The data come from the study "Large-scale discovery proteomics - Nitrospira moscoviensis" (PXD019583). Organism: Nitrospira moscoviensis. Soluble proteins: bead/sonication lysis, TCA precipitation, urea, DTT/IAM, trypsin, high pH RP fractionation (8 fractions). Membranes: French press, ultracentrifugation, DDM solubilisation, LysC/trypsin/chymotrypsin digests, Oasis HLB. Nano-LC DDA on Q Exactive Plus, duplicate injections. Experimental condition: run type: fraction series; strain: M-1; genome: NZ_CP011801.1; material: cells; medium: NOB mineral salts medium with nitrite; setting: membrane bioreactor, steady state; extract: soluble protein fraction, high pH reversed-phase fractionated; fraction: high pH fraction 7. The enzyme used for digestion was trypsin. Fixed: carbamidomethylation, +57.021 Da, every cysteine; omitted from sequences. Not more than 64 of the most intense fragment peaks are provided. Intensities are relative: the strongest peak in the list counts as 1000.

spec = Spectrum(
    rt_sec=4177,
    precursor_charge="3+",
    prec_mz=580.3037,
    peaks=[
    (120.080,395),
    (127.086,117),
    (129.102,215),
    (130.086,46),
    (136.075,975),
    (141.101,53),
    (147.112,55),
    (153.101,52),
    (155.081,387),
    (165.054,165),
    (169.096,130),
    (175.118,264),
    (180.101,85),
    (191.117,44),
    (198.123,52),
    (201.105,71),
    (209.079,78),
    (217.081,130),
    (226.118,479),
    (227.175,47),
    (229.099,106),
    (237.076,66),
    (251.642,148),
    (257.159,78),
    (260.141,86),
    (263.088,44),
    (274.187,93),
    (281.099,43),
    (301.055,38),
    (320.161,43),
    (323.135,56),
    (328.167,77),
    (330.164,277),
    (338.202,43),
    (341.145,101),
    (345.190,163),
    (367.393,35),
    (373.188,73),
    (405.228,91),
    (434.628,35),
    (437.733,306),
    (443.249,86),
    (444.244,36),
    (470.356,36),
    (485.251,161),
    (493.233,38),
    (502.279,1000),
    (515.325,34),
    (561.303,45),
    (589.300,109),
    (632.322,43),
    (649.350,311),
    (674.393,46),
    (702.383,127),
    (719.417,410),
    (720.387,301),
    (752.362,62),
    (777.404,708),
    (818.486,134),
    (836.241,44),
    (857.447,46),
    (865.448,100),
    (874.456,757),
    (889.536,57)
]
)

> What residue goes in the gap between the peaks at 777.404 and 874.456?
The residue matching the gap of 97.052 is proline (P), residue mass 97.053.

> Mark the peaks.
120.080: Imm-F, 127.086: internal PG-CO, 136.075: Imm-Y, 155.081: internal PG, 175.118: y(1), 201.105: internal PM-CO, 217.081: internal SE, 226.118: internal PGA, 227.175: internal IL, 229.099: internal PM, 251.642: y(4)^2, 257.159: y(2)-NH3, 260.141: b(2), 274.187: y(2), 328.167: internal PMV, 330.164: internal SEI, 373.188: internal PGAF, 405.228: y(3), 437.733: y(8)^2, 443.249: internal SEIL, 485.251: y(4)-NH3, 502.279: y(4), 561.303: a(5), 589.300: b(5), 632.322: y(5)-NH3, 649.350: y(5), 674.393: a(6), 702.383: b(6), 720.387: y(6), 777.404: y(7), 865.448: b(7), 874.456: y(8)

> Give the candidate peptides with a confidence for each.
MKSEILYPGAFPMVR
Est. probability: 99%
Runners-up: none

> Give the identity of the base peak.
The identity of the m/z 502.279 peak is y(4): the last 4 residues (PMVR), charge 1+.